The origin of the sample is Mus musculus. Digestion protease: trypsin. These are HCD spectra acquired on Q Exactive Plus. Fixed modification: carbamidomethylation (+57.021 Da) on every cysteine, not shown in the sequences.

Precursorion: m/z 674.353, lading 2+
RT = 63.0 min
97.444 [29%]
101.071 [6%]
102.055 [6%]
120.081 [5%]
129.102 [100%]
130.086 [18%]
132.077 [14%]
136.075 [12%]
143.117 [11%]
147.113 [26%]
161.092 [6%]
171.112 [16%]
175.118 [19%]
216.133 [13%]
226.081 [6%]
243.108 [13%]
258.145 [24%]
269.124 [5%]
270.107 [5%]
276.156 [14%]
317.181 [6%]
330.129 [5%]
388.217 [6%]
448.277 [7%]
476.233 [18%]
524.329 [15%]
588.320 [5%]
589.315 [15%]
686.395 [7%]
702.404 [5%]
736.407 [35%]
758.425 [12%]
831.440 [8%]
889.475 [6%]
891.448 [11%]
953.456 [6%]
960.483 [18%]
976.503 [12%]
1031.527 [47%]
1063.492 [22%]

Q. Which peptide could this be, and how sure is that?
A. TSKAEELLAEEK
Certainty: near certain, 99%
Close rivals: none found

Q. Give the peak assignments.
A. 102.055 E immonium, 129.102 y1-H2O, 130.086 y1-NH3, 147.113 y1, 161.092 a2, 258.145 y2-H2O, 276.156 y2, 317.181 b3, 330.129 internal AEE, 388.217 b4, 476.233 y4, 589.315 y5, 702.404 y6, 831.440 y7, 960.483 y8, 1031.527 y9

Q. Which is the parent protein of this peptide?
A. Dynamin-1-like protein (Dnm1l, Q8K1M6), residues 595 to 606.

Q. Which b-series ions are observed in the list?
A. b3 and b4.

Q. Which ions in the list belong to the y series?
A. y1, y2, y4, y5, y6, y7, y8 and y9.

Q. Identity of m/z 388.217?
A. It is b4 at m/z 388.217: the first 4 residues (TSKA), charge 1+.